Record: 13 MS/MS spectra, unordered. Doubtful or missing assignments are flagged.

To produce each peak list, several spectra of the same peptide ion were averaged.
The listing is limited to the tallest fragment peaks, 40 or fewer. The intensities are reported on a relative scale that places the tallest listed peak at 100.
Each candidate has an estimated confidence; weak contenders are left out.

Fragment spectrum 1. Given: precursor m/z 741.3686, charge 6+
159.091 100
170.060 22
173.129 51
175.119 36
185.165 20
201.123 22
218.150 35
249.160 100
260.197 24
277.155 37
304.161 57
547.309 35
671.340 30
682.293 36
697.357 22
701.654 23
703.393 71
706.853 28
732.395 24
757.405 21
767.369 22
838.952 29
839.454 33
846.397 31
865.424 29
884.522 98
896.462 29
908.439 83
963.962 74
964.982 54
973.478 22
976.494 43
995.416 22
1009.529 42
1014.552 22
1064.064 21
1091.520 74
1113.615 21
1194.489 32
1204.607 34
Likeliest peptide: WATHGEPSEVN(deam)AHPHVSEHIVVVHN(deam)GIIEN(deam)HEPLREELK
ID confidence: 60%
Fragment assignments: immonium W = 159.091 | y2 = 260.197 | b6 = 682.293 | y14++ = 839.454 | y7 = 884.522 | b9 = 995.416 | y26+++ = 1009.529

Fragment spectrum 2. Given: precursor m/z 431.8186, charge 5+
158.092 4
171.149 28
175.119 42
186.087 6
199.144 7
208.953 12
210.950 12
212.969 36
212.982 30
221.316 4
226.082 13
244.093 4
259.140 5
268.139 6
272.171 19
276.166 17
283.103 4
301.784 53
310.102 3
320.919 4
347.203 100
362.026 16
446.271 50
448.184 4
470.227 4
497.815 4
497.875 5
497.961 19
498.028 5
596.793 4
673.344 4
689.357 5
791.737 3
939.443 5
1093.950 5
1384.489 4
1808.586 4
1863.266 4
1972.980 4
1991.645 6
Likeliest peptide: VVEAHHHEVATAGQNEVATR
ID confidence: 90%
Modifications: none; Explained intensity: 53%
Fragment assignments: y1-NH3 = 158.092 | a2 = 171.149 | y1 = 175.119 | internal-GQ = 186.087 | b2 = 199.144 | internal-NE-H2O = 226.082 | internal-NE = 244.093 | y2-NH3 = 259.140 | y2 = 276.166 | y3 = 347.203 | y4 = 446.271 | b8++ = 470.227 | b11-H2O++ = 596.793 | b6 = 673.344 | y6 = 689.357 | b8 = 939.443

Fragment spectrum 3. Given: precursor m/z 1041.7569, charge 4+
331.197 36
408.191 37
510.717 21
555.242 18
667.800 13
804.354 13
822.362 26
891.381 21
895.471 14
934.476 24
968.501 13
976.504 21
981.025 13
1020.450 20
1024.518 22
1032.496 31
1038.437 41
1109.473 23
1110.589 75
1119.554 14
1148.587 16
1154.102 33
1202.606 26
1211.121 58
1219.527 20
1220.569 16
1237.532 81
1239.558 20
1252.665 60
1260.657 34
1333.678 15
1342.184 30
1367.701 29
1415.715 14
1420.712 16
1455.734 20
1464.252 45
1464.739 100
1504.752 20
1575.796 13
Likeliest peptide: YPTAGSSSASEAQPFYVNSPYGITLAHN(deam)GNLTNAHELRK
ID confidence: 80%
Fragment assignments: internal-PFY = 408.191 | b9-H2O = 804.354 | b9 = 822.362 | b10-H2O = 891.381 | y16++ = 895.471 | y26+++ = 976.504 | b11 = 1038.437 | b12 = 1109.473 | y20++ = 1110.589 | y21++ = 1154.102 | y22-NH3++ = 1202.606 | y22++ = 1211.121 | b13-H2O = 1219.527 | b13 = 1237.532 | y11 = 1252.665 | y23++ = 1260.657 | y24-NH3++ = 1333.678 | y24++ = 1342.184 | y12 = 1367.701 | y25++ = 1415.715 | y26-NH3++ = 1455.734 | y26++ = 1464.252 | y26++ M+1 = 1464.739 | y13 = 1504.752 | y14 = 1575.796

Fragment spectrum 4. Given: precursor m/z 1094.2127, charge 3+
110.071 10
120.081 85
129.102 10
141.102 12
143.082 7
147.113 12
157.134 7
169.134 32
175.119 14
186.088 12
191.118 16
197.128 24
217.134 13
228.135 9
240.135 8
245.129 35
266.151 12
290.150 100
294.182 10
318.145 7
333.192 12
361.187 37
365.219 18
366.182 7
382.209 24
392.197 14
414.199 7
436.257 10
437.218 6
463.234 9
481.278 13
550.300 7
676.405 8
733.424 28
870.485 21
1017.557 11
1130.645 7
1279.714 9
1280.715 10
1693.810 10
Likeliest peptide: AAFAFPAPVANVESDVGC(hex)LELFHGPTLAFK
ID confidence: 90%
Modifications: a hexose on C18; Explained intensity: 83%
Fragment assignments: immonium H = 110.071 | immonium F = 120.081 | y1-H2O = 129.102 | b2 = 143.082 | y1 = 147.113 | internal-PV-CO = 169.134 | internal-AN = 186.088 | internal-PV = 197.128 | internal-FP-CO = 217.134 | internal-FP = 245.129 | internal-PAP = 266.151 | b3 = 290.150 | y2 = 294.182 | a4 = 333.192 | b4 = 361.187 | y3 = 365.219 | internal-FAF = 366.182 | internal-PVAN = 382.209 | internal-ANVE = 414.199 | internal-PAPVA = 436.257 | internal-AFAF = 437.218 | internal-FAFP = 463.234 | internal-PVANV = 481.278 | internal-PAPVAN = 550.300 | y6 = 676.405 | y7 = 733.424 | y8 = 870.485 | y9 = 1017.557 | y10 = 1130.645

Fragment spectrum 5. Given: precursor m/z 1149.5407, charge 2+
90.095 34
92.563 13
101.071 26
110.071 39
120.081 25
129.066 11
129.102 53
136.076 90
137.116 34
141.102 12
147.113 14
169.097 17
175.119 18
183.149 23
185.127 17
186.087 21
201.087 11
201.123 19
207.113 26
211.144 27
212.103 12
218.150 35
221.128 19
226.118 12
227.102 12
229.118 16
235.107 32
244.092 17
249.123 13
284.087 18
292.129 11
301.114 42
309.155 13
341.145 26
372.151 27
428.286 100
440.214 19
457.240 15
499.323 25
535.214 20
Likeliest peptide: YAGQDIVSN(deam)ASC(cam)TTNCLAPLAK
ID confidence: 50%
Other possibilities: YAGQDIVSNASC(cam)TTN(deam)CLAPLAK - 35%
The fragments leave the site open.
Fragment assignments, assuming the first: immonium Q = 101.071 | y1-H2O = 129.102 | immonium Y = 136.076 | y1 = 147.113 | y2-NH3 = 201.123 | a2 = 207.113 | y2 = 218.150 | b2 = 235.107 | b3 = 292.129 | internal-GQD = 301.114 | internal-AGQD = 372.151 | y4 = 428.286 | y5 = 499.323 | b5 = 535.214

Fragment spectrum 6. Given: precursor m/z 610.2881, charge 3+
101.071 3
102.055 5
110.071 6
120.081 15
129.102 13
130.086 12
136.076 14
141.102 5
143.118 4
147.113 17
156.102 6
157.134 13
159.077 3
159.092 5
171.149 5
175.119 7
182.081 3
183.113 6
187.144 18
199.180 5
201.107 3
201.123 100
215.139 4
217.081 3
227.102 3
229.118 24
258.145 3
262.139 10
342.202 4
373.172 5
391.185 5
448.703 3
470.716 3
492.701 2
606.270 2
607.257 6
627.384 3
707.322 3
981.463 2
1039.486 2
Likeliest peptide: DIIAILGM(ox)DELSEEDK and a sodium ion in place of a proton (+21.982 Da), position not fixed by the fragments
ID confidence: 90%
Fragment assignments: immonium E = 102.055 | y1-H2O = 129.102 | y1-NH3 = 130.086 | y1 = 147.113 | a2 = 201.123 | internal-SE = 217.081 | b2 = 229.118 | y2 = 262.139 | b3 = 342.202 | y3-H2O = 373.172 | y3 = 391.185 | y5 = 607.257

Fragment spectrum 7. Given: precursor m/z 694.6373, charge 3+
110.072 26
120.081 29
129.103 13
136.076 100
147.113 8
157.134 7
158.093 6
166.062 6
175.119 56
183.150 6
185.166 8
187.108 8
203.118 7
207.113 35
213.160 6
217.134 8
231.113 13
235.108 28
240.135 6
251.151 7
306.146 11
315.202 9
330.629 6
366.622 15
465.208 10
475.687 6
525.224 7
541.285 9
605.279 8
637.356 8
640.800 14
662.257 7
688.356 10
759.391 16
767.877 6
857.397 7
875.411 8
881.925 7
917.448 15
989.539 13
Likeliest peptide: YAALC(cam)DVFVMDAFGTAHR with a potassium ion in place of a proton (+37.956 Da); the site is not settled
ID confidence: 90%
Fragment assignments: immonium H = 110.072 | immonium F = 120.081 | immonium Y = 136.076 | y1-NH3 = 158.093 | y1 = 175.119 | internal-VM-CO = 203.118 | a2 = 207.113 | internal-VM = 231.113 | b2 = 235.108 | b3 = 306.146 | y5 = 541.285 | y6 = 688.356 | y7 = 759.391 | y8-NH3 = 857.397

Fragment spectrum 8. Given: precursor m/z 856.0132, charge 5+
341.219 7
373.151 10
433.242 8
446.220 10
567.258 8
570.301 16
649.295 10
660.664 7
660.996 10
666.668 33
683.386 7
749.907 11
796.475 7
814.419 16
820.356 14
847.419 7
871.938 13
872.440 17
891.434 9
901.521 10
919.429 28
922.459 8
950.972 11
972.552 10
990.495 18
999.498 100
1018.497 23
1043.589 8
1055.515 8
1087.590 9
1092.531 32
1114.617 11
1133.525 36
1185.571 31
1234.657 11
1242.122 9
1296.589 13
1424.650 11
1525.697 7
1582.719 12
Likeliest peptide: YVDRN(deam)GNVVDYQ(deam)TGPIIWGEPGTN(deam)GQHAFYQLIHQGTK
ID confidence: 90%
Other possibilities: YVDRNGN(deam)VVDYQ(deam)TGPIIWGEPGTN(deam)GQHAFYQLIHQGTK - 5%
The fragments leave the site open.
Modifications: deamidation on N5, deamidation on Q12 and deamidation on N24; Explained intensity: 79%
Fragment assignments, assuming the first: internal-WGE = 373.151 | y4 = 433.242 | y5 = 570.301 | b5 = 649.295 | y18+++ = 666.668 | y6 = 683.386 | y7 = 796.475 | y14++ = 814.419 | b7 = 820.356 | y15++ = 871.938 | y15++ M+1 = 872.440 | a8 = 891.434 | b8 = 919.429 | y16++ = 922.459 | y17++ = 950.972 | y18-H2O++ = 990.495 | y18++ = 999.498 | b9 = 1018.497 | y19-NH3++ = 1055.515 | y9 = 1087.590 | y20++ = 1092.531 | b10 = 1133.525 | y21++ = 1185.571 | y10 = 1234.657 | y22++ = 1242.122 | b11 = 1296.589

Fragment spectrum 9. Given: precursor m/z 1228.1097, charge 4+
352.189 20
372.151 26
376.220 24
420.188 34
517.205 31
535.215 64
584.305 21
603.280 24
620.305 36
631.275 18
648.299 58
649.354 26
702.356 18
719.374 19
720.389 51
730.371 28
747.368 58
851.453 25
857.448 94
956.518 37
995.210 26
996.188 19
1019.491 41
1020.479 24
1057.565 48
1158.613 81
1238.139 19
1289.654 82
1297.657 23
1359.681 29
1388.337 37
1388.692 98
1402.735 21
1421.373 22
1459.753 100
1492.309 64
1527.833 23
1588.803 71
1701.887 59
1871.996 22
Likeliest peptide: YAGQDIVSNASC(cam)TTNC(cam)LAPLAKVINDNFGIIEGLMTTVHATTATQK
ID confidence: 90%
Modifications: carbamidomethylation on C12 and carbamidomethylation on C16; Explained intensity: 83%
Fragment assignments: y7-NH3++ = 352.189 | internal-AGQD = 372.151 | y3 = 376.220 | b4 = 420.188 | b5-H2O = 517.205 | b5 = 535.215 | a6 = 620.305 | b6-NH3 = 631.275 | b6 = 648.299 | y6 = 649.354 | a7 = 719.374 | y7 = 720.389 | b7 = 747.368 | y16++ = 851.453 | y8 = 857.448 | y9 = 956.518 | y28+++ = 995.210 | b10 = 1019.491 | b10 M+1 = 1020.479 | y10 = 1057.565 | y11 = 1158.613 | y23++ = 1238.139 | y12 = 1289.654 | y36+++ = 1297.657 | y13 = 1402.735 | y40+++ = 1421.373 | y14 = 1459.753 | y28++ = 1492.309 | y29++ = 1527.833 | y15 = 1588.803 | y16 = 1701.887 | y18 = 1871.996

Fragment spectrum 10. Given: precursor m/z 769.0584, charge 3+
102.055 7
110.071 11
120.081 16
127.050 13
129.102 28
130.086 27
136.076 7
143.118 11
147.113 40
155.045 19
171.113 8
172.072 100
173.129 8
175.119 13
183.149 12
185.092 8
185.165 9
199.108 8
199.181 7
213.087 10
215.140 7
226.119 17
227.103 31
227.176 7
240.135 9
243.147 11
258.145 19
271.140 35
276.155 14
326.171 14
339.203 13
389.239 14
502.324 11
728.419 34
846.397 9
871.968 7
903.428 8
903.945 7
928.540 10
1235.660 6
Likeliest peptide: GNVIDPLDM(ox)VDGISLPELLEK plus a sodium ion in place of a proton (+21.982 Da), site not determined
ID confidence: 90%
Fragment assignments: immonium E = 102.055 | y1-H2O = 129.102 | y1-NH3 = 130.086 | internal-GI-CO = 143.118 | y1 = 147.113 | b2-NH3 = 155.045 | internal-GI = 171.113 | b2 = 172.072 | internal-PE-CO = 199.108 | internal-LL-CO = 199.181 | internal-PE = 227.103 | internal-LL = 227.176 | a3 = 243.147 | y2-H2O = 258.145 | b3 = 271.140 | y2 = 276.155 | internal-PLD = 326.171 | y3 = 389.239 | y4 = 502.324 | y6 = 728.419 | b8 = 846.397 | y8 = 928.540

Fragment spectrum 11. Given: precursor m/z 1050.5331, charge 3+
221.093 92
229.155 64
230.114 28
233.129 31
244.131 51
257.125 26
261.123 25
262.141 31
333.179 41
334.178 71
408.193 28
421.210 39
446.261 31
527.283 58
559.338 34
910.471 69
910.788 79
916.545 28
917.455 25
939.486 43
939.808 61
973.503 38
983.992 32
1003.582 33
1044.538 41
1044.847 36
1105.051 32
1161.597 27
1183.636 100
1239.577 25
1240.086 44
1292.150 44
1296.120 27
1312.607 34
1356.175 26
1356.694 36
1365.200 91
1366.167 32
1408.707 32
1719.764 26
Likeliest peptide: GYLSPYFINKPETGAVELESPFILLADK + a potassium ion in place of a proton (+37.956 Da) (site open)
ID confidence: 90%
Fragment assignments: b2 = 221.093 | internal-TGA = 230.114 | internal-PY-CO = 233.129 | y2-H2O = 244.131 | internal-PY = 261.123 | y2 = 262.141 | y3 = 333.179 | b3 = 334.178 | internal-PYF = 408.193 | b4 = 421.210 | y4 = 446.261 | y5 = 559.338 | y8 = 916.545 | y25+++ = 939.486 | y25+++ M+1 = 939.808 | y18++ = 983.992 | y9 = 1003.582 | parent-H2O+++ = 1044.538 | parent-NH3+++ = 1044.847 | y20++ = 1105.051 | y21++ = 1161.597 | b10 = 1183.636 | b22++ = 1239.577 | b22++ M+1 = 1240.086 | b23++ = 1296.120 | y24-H2O++ = 1356.175 | y24-H2O++ M+1 = 1356.694 | y24++ = 1365.200 | y25++ = 1408.707

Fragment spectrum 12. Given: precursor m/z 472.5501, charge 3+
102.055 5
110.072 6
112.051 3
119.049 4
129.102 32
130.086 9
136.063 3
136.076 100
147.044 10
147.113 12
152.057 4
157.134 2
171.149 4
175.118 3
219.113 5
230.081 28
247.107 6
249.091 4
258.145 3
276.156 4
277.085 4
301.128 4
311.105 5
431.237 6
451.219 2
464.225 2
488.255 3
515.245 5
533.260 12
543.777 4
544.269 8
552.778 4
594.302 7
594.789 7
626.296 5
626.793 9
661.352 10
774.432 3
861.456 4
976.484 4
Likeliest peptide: YM(ox)EN(deam)SLKEQEK
ID confidence: 99%
Modifications: oxidation on M2 and deamidation on N4; Explained intensity: 71%
Fragment assignments: immonium E = 102.055 | y1-H2O = 129.102 | y1-NH3 = 130.086 | immonium Y = 136.076 | y1 = 147.113 | b2-CH4SO = 247.107 | internal-M(ox)E-CO = 249.091 | y2-H2O = 258.145 | y2 = 276.156 | internal-M(ox)E = 277.085 | b2 = 311.105 | y7++ = 431.237 | parent-CH4SO+++ = 451.219 | y4-H2O = 515.245 | y4 = 533.260 | y9-H2O++ = 544.269 | y10-CH4SO++ = 594.789 | y10++ = 626.793 | y5 = 661.352 | y6 = 774.432 | y7 = 861.456 | y8 = 976.484

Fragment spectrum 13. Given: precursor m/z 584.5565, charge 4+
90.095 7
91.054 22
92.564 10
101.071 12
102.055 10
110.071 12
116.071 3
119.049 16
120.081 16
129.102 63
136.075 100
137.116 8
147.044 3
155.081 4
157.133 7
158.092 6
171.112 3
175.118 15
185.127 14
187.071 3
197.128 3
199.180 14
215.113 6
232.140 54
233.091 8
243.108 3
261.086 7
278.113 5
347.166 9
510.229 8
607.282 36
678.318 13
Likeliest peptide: YNQLIRIEEALGEKAPYN(deam)GR
ID confidence: 90%
Modifications: deamidation on N18; Explained intensity: 62%
Fragment assignments: immonium Q = 101.071 | immonium E = 102.055 | immonium Y = 136.075 | internal-AL-CO = 157.133 | y1-NH3 = 158.092 | internal-LG = 171.112 | y1 = 175.118 | internal-AL = 185.127 | internal-GE = 187.071 | y2-NH3 = 215.113 | y2 = 232.140 | internal-NQ = 243.108 | b2-NH3 = 261.086 | b2 = 278.113 | y3 = 347.166 | y4 = 510.229 | y5 = 607.282 | y6 = 678.318

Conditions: Species: Escherichia coli. How were the ions fragmented? By HCD.